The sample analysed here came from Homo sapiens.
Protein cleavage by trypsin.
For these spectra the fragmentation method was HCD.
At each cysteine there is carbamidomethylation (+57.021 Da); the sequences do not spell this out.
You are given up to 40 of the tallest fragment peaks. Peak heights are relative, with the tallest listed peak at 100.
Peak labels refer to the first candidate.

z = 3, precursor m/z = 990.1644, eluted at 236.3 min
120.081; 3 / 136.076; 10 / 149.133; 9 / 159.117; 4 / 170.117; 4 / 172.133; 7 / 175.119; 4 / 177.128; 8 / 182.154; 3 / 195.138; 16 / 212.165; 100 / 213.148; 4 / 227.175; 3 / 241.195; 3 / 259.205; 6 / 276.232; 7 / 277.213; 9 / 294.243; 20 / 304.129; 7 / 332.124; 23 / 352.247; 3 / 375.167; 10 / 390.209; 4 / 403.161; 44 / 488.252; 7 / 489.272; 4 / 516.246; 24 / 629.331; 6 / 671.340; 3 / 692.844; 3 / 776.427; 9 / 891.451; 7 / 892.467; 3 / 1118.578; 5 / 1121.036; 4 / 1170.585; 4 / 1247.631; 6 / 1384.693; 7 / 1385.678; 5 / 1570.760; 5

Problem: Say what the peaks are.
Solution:
mz,ion
175.119,y1
390.209,y3
489.272,y4
776.427,y7
891.451,y8
1118.578,y10
1247.631,y11
1384.693,y12
692.844,y12 2+
1570.760,y13
1121.036,y19 2+
1170.585,y20 2+
332.124,b3
403.161,b4
516.246,b5
629.331,b6
304.129,a3
375.167,a4
488.252,a5
227.175,internal LL
136.076,Y immonium

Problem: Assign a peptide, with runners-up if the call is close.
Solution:
1. [Gln->pyro-Glu]-QGYALLVSDLQQVWHEQVDTSVVSQR | 99%

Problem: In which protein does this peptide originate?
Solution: Non-homologous end-joining factor 1 (NHEJ1, Q9H9Q4), residues 32 to 57.

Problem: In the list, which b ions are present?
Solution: b3, b4, b5 and b6.

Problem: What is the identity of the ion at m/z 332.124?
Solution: For m/z 332.124, the assignment is b3: the first 3 residues (QGY), charge 1+.

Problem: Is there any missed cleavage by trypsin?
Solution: No missed cleavages.